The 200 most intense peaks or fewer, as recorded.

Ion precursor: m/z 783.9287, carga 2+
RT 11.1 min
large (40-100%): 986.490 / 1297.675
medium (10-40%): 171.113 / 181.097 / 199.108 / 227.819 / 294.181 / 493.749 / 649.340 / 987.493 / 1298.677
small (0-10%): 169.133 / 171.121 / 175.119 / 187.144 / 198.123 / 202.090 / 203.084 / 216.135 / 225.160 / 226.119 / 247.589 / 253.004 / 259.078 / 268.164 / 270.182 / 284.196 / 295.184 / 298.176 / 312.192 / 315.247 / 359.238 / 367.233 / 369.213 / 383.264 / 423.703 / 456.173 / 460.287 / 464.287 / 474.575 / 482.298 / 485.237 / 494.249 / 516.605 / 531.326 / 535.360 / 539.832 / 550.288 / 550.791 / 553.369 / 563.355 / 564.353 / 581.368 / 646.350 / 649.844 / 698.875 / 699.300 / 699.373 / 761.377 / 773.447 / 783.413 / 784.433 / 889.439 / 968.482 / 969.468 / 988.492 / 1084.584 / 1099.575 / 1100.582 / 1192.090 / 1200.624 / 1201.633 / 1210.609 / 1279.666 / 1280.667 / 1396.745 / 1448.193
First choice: GIVPTLPQDDATAIR
P(correct): 99%
Competing matches: none close
Elemental formula: C68H115N19O23
Intensity explained: 86%
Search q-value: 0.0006
Precursor neutral mass: 1565.843 Da
Assignments:
171.113  b2+
175.119  y1+
181.097  PT-H2O internal
198.123  PQ-CO internal
199.108  PT internal
226.119  PQ internal
270.182  b3+
294.181  PTL-H2O internal
295.184  PTL-H2O internal M+1
298.176  VPT internal
312.192  PTL internal
359.238  y3+
367.233  b4+
456.173  PQDD internal
460.287  y4+
485.237  y9-NH3++
493.749  y9++
494.249  y9++ M+1
531.326  y5+
550.288  y10++
550.791  y10++ M+1
553.369  a6+
563.355  b6-H2O+
581.368  b6+
646.350  y6+
649.340  y12++
649.844  y12++ M+1
698.875  y13++
699.373  y13++ M+1
761.377  y7+
889.439  y8+
968.482  y9-H2O+
969.468  y9-NH3+
986.490  y9+
987.493  y9+ M+1
988.492  y9+ M+2
1099.575  y10+
1100.582  y10+ M+1
1200.624  y11+
1201.633  y11+ M+1
1279.666  b13+
1280.667  b13+ M+1
1297.675  y12+
1298.677  y12+ M+1
1396.745  y13+

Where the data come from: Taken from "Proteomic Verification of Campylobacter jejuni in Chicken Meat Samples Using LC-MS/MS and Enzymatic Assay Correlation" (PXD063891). Digest: trypsin. The instrument in this experiment was Orbitrap Exploris 240.